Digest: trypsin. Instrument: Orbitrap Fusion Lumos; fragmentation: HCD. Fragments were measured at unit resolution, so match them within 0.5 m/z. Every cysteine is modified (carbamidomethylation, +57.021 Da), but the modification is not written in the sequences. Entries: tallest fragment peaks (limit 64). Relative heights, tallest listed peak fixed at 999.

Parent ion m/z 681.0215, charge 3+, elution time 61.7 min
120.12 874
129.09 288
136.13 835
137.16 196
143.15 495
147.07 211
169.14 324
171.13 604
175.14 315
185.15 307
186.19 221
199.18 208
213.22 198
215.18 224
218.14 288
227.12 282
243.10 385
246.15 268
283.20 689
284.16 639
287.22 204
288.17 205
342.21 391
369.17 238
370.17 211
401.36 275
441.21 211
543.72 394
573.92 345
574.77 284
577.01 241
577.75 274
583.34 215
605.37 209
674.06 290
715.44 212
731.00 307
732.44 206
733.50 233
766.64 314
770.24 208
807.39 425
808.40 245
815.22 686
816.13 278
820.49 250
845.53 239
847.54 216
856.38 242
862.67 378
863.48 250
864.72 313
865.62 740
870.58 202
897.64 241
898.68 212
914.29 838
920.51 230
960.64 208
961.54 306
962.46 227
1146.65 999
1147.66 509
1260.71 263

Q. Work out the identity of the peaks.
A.
imm F	120.12
a2+	143.15
b2+	171.13
y1+	175.14
y14+++	543.72
y9++	573.92
y4+	583.34
y12++	731.00
y13++	766.64
y6+	807.39
y6+ 13C	808.40
y14++	815.22
y15-H2O++	870.58
y7+	920.51
y9+	1146.65
y9+ 13C	1147.66
y10+	1260.71

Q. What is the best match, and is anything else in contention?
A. AVLEPALSNPEISHFFNR (very high)

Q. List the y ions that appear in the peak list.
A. y1, y4, y6, y7, y9, y10, y12, y13 and y14.